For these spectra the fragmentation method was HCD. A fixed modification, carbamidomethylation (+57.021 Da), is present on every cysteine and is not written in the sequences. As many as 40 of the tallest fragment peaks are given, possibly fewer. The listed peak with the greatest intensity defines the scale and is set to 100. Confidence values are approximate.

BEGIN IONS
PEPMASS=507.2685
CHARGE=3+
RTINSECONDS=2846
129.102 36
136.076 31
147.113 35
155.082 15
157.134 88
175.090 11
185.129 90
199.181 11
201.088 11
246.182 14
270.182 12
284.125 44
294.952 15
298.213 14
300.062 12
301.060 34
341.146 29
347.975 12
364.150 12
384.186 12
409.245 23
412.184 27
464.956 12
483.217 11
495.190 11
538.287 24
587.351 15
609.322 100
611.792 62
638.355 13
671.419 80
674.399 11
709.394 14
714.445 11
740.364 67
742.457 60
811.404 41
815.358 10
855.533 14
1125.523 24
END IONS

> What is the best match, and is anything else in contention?
ALLPGEGAAMAEYVK (confident)

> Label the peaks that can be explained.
[(147.113, "y1"), (246.182, "y2"), (409.245, "y3"), (538.287, "y4"), (609.322, "y5"), (740.364, "y6"), (811.404, "y7"), (1125.523, "y11"), (611.792, "y12 2+"), (185.129, "b2"), (298.213, "b3"), (638.355, "b7"), (709.394, "b8"), (129.102, "y1-H2O"), (157.134, "a2"), (155.082, "PG internal"), (201.088, "AE internal"), (284.125, "PGE internal"), (341.146, "PGEG internal"), (364.150, "AEY internal"), (412.184, "PGEGA internal"), (483.217, "PGEGAA internal"), (495.190, "MAEY internal"), (136.076, "Imm-Y")]

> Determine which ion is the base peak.
m/z 609.322 corresponds to y5, i.e. the last 5 residues (AEYVK), charge 1+.

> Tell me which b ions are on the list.
b2, b3, b7 and b8.